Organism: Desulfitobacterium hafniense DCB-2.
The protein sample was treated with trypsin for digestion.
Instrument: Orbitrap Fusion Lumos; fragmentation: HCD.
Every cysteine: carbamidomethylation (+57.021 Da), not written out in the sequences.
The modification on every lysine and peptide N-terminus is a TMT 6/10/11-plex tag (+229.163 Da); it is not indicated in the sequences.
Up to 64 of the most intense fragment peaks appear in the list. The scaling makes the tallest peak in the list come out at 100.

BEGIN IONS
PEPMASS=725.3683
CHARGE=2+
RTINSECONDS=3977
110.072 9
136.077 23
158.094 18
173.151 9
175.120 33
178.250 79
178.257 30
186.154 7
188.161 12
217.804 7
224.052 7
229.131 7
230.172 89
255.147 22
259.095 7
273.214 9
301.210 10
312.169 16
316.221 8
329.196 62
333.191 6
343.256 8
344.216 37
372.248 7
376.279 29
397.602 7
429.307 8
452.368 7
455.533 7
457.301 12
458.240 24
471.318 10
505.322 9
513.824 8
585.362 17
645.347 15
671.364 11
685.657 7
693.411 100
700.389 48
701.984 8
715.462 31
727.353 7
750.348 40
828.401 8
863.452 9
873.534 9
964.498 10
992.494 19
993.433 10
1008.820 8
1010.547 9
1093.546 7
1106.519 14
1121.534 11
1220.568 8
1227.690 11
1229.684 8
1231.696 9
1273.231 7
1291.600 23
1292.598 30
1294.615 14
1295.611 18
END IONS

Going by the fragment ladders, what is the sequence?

Precursor m/z = 725.3683, charge = 2+, neutral mass = 1448.722 Da.

Beginning at water plus a proton (19.018), read the y ions from the C-terminus:
y1 175.120: +156.102 = R
y3 329.196: +154.076 = a gap, perhaps G + P
y4 458.240: +129.044 = E
y6 750.348: +292.108 = a gap, perhaps E + Y
y8 993.433: +243.085 = a gap, perhaps D + Q, or E + N, or G + W
y9 1106.519: +113.086 = L/I
Between the last y ion and the whole peptide (MH+): 343.21 = N with the terminal +229.16

Here is the b series, read from the N-terminus and starting from a proton (1.007):
b1 344.216: +343.209 = N with the terminal +229.16
b2 457.301: +113.085 = L/I
b3 585.362: +128.061 = Q
b4 700.389: +115.027 = D
b5 863.452: +163.063 = Y
b6 992.494: +129.042 = E
b7 1121.534: +129.040 = E
Taking water and the last b ion from MH+ leaves 310.18 = a gap of unknown composition

These singly charged ions give only part of the sequence: NLQDYEE[154.076]R. Mass does not tell L from I, so L stands for either.

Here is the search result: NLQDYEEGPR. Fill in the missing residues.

Gap 154.076 -> GP (154.074)
The whole peptide comes to 1448.710 Da, against 1448.722 measured.

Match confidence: 0.99
Peaks accounted for: y1 175.120, y3 329.196, y4 458.240, y6 750.348, y8 993.433, y9 1106.519, b1 344.216, b2 457.301, b3 585.362, b4 700.389, b5 863.452, b6 992.494, b7 1121.534, y1-NH3 158.094, y2-NH3 255.147, y3-NH3 312.169, a1 316.221, a2 429.307, a6 964.498, a7 1093.546, imm Y 136.077, tag ion 230.172